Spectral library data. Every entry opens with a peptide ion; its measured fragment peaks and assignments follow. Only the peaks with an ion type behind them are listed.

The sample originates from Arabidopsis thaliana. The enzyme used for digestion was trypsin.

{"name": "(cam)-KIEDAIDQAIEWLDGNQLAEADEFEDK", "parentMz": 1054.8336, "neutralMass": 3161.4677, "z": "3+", "mz": [147.11, 159.09, 185.13, 186.12, 187.09, 215.14, 243.13, 244.09, 245.08, 262.14, 315.13, 373.17, 391.18, 485.74, 521.26, 538.25, 543.27, 614.31, 649.28, 667.29, 727.39, 735.37, 782.32, 842.42, 853.36, 964.40, 970.48, 982.40, 1024.50, 1041.52, 1154.59, 1166.52, 1283.64, 1465.63, 1469.71, 1563.65, 1580.66], "relInt": [108, 999, 139, 275, 140, 126, 109, 172, 119, 336, 110, 250, 144, 156, 206, 375, 179, 233, 142, 308, 443, 150, 344, 294, 593, 125, 251, 541, 139, 653, 370, 489, 642, 173, 119, 135, 357], "ann": ["y1", "imm(W)", "int AI", "b1", "y3-H2O++", "int IE-CO", "int IE", "int DQ", "int ED", "y2", "int DQA", "y3-H2O", "y3", "b8++", "b9++", "y4", "b4", "b5", "y5-H2O", "y5", "b6", "b12++", "y6", "b7", "y7", "y8-H2O", "b8", "y8", "b9-NH3", "b9", "b10", "y10", "b11", "y13", "b12", "y14-NH3", "y14"]}
Confidence in the match: 0.85

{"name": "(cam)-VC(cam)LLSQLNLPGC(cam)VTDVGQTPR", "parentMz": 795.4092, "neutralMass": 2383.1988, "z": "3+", "mz": [155.08, 175.12, 200.14, 216.10, 228.13, 255.15, 272.17, 289.13, 315.11, 317.13, 329.19, 341.22, 356.19, 373.22, 414.18, 430.21, 501.28, 515.30, 543.30, 558.30, 612.32, 630.33, 634.81, 643.81, 657.37, 700.35, 740.38, 758.39, 772.40, 855.43, 871.47, 873.44, 912.46, 972.51, 985.51, 1098.60, 1132.54, 1189.56, 1268.61, 1269.60, 1286.62], "relInt": [68, 97, 62, 52, 138, 67, 160, 105, 287, 331, 47, 51, 43, 104, 101, 679, 48, 40, 524, 373, 149, 105, 37, 459, 465, 70, 187, 226, 235, 39, 275, 683, 39, 258, 101, 254, 120, 233, 43, 59, 999], "ann": ["int PG", "y1", "int LN-CO", "int SQ", "int LN", "y2-NH3", "y2", "a2", "int PGC(cam)", "b2", "y6++", "int LNL", "y3-NH3", "y3", "int PGC(cam)V", "b3", "y4", "a4", "b4", "y5", "b5-H2O", "b5", "y12-H2O++", "y12++", "y6", "y13++", "b6-H2O", "b6", "y7", "y8-H2O", "b7", "y8", "y17-H2O++", "y9", "b8", "b9", "y10", "y11", "y12-H2O", "y12-NH3", "y12"]}
Confidence in the match: 0.90